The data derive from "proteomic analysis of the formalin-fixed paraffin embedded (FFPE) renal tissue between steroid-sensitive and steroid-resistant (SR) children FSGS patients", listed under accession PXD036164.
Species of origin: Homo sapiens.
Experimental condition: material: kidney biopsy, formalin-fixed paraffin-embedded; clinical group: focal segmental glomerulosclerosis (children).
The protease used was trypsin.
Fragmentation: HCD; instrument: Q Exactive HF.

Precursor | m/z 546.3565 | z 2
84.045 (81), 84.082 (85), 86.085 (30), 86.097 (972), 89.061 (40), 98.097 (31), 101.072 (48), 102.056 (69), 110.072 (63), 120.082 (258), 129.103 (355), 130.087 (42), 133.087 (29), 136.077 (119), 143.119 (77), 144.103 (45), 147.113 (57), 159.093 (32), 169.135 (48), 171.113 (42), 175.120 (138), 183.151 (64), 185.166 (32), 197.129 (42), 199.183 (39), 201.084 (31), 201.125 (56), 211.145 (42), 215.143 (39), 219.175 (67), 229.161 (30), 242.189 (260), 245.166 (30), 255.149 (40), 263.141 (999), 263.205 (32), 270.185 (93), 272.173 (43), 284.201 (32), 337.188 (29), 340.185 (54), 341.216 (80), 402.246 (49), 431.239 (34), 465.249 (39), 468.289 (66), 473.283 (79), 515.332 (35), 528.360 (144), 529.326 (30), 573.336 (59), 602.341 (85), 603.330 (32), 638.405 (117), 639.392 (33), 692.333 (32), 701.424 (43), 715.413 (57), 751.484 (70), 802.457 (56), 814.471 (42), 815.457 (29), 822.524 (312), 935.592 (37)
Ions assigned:
mz,ion
175.120,y1
272.173,y2
468.289,y4
638.405,y6
751.484,y7
822.524,y8
935.592,y9
270.185,b2
341.216,b3
255.149,y2-NH3
129.103,a1
242.189,a2
143.119,internal-LG-CO
169.135,internal-PV-CO
171.113,internal-LG
183.151,internal-LP-CO
197.129,internal-PV
211.145,internal-LP
86.097,immonium L/I
Proposed peptide: (+57.02)-VIALGLPVPR (85%)
Formula: C51H90N14O12; Calculated monoisotopic mass: 1090.6863 Da; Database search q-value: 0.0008; Organism: Homo sapiens; Observed mass: 1090.698 Da; Order not shown by the fragments: G5-L6, P7-V8